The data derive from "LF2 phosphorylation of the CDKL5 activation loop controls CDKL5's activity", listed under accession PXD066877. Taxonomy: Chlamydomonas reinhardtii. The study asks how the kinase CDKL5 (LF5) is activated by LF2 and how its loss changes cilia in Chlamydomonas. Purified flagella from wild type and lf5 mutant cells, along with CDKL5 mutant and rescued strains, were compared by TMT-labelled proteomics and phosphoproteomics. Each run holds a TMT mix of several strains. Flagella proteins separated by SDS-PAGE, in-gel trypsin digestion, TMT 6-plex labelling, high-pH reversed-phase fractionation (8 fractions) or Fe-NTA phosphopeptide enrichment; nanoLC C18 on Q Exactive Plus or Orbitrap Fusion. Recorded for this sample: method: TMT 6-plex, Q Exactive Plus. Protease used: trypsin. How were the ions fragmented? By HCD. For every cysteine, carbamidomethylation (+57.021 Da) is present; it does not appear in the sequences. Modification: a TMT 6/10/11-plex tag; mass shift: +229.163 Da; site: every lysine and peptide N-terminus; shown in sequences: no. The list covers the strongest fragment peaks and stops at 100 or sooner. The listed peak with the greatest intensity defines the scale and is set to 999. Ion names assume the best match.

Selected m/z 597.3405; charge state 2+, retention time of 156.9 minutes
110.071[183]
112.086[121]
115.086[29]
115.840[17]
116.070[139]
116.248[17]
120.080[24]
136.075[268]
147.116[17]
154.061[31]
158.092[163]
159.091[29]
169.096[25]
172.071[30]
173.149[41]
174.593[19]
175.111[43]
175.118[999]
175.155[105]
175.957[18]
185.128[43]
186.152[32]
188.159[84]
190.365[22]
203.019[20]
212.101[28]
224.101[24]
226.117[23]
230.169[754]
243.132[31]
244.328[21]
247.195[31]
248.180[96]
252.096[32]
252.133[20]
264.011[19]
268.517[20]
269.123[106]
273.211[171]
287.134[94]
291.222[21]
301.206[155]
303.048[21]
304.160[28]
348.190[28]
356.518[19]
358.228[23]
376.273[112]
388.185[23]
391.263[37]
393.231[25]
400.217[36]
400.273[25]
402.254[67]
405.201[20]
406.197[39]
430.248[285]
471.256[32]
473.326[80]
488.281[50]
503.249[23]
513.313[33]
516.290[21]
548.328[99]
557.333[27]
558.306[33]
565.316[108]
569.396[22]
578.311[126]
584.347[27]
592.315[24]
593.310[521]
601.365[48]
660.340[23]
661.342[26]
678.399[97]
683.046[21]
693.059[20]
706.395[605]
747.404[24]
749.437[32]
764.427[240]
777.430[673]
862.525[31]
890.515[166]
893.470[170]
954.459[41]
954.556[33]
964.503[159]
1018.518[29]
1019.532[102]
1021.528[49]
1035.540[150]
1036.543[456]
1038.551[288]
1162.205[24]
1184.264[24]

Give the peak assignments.
112.086: immonium R-NH3; 136.075: immonium Y; 158.092: y1-NH3; 175.118: y1; 185.128: LA internal; 230.169: whole tag; 243.132: LE internal; 273.211: a1; 287.134: y2-NH3; 301.206: b1; 304.160: y2; 348.190: YLA internal; 388.185: EYL-H2O internal; 400.217: y3-NH3; 402.254: a2; 406.197: EYL internal; 430.248: b2; 471.256: y4-NH3; 488.281: y4; 565.316: a3; 593.310: b3; 601.365: y5; 678.399: a4; 706.395: b4; 747.404: y6-NH3; 749.437: a5; 764.427: y6; 777.430: b5; 862.525: a6; 890.515: b6; 893.470: y7

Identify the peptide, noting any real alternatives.
AEYLALER
Match confidence: almost certain, 99%

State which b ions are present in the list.
b1, b2, b3, b4, b5 and b6.

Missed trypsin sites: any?
None were missed.